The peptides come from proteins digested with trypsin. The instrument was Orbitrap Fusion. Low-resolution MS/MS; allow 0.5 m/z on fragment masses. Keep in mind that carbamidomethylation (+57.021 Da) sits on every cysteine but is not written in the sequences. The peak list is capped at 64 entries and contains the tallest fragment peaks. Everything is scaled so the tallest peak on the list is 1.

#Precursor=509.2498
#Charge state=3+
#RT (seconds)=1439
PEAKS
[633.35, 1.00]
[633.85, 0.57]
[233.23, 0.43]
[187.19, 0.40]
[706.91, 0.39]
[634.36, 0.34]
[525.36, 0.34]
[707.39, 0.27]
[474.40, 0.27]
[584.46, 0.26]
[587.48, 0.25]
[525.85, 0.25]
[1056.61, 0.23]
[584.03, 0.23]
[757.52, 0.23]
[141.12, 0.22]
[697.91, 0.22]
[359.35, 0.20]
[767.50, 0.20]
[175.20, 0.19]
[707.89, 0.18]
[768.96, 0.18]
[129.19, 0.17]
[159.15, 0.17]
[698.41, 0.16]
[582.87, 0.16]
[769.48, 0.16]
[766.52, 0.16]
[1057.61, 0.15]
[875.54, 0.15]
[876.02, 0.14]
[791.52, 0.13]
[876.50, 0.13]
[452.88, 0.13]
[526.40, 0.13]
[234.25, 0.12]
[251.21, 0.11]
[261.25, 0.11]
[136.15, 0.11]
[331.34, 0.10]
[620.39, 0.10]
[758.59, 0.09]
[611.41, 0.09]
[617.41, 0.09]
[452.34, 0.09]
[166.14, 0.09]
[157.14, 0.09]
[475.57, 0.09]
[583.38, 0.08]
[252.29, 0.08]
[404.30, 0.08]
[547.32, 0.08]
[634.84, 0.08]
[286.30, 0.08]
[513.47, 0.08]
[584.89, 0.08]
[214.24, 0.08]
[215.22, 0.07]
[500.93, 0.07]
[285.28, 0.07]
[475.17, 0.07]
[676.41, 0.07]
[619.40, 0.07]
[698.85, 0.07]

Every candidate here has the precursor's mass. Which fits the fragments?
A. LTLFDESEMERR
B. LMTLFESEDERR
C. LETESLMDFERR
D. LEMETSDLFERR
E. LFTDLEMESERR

The answer is E, LFTDLEMESERR.

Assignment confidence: 99%
Annotation:
157.14  y1-H2O
166.14  y2++
175.20  y1
233.23  a2
261.25  b2
331.34  y2
404.30  y6++
525.36  y8++
547.32  y4
582.87  y9++
633.35  y10++
706.91  y11++